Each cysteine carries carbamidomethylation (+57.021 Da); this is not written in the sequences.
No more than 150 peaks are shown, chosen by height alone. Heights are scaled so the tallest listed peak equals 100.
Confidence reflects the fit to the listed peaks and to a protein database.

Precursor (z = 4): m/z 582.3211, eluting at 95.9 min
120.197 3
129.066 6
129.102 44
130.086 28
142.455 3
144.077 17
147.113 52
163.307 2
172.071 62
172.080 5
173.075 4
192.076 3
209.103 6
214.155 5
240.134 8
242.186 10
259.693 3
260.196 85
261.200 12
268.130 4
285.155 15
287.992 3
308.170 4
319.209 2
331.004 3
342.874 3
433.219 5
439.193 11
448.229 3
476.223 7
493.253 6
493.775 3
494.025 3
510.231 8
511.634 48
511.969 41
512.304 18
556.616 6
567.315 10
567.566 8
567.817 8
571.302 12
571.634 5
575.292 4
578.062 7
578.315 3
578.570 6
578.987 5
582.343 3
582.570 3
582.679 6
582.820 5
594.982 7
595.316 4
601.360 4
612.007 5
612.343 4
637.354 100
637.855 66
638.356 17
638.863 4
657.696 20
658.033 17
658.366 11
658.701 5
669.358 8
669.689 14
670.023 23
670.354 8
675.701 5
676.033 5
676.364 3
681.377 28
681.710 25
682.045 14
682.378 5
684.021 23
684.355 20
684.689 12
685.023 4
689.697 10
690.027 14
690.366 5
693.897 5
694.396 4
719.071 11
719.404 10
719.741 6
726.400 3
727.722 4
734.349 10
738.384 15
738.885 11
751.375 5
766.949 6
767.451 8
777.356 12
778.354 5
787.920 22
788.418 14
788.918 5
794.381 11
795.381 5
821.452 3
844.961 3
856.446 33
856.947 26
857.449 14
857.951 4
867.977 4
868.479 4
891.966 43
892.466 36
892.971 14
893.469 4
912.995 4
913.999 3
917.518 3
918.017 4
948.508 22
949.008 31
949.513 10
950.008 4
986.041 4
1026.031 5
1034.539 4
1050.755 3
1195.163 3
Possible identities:
  [Carbamyl]-QIAHVSDVRQAIRYAVTDLK [35%]
  none of these [65%]
Observed mass: 2325.255 Da
Matched peaks: 129.102 [y1-H2O+] | 130.086 [y1-NH3+] | 144.077 [a1+] | 147.113 [y1+] | 172.071 [b1+] | 173.075 [b1+ iso1] | 209.103 [internal AH] | 242.186 [y2-H2O+] | 260.196 [y2+] | 261.200 [y2+ iso1] | 268.130 [b2-NH3+] | 285.155 [b2+] | 308.170 [internal AHV] | 439.193 [internal HVSD] | 476.223 [b4-NH3+] | 493.253 [b4+] | 511.634 [y13+++] | 511.969 [y13+++ iso1] | 512.304 [y13+++ iso2] | 575.292 [b5-NH3+] | 578.062 [precursor-NH3++++] | 578.315 [precursor-NH3++++ iso1] | 578.570 [precursor-NH3++++ iso2] | 578.987 [y15+++] | 612.007 [y16+++] | 612.343 [y16+++ iso1] | 657.696 [y17+++] | 658.033 [y17+++ iso1] | 658.366 [y17+++ iso2] | 658.701 [y17+++ iso3] | 689.697 [b18+++] | 690.027 [b18+++ iso1] | 690.366 [b18+++ iso2] | 719.071 [y19+++] | 719.404 [y19+++ iso1] | 719.741 [y19+++ iso2] | 766.949 [y13++] | 767.451 [y13++ iso1] | 777.356 [b7-NH3+] | 778.354 [b7-NH3+ iso1] | 794.381 [b7+] | 795.381 [b7+ iso1] | 867.977 [y15++] | 868.479 [y15++ iso1] | 917.518 [y16++] | 918.017 [y16++ iso1] | 948.508 [y8-NH3+] | 949.513 [y8-NH3+ iso1] | 986.041 [y17++]

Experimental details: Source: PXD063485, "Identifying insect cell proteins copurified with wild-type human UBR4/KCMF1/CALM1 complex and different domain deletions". Taxonomy: Trichoplusia ni. Sample conditions: strain: High Five cells; material: purified recombinant human UBR4/KCMF1/CALM1 complex with copurified insect proteins; extract: HisTrap affinity and size-exclusion purification. The protein sample was treated with trypsin for digestion. MS instrument: Orbitrap Exploris 480 | fragmentation: HCD.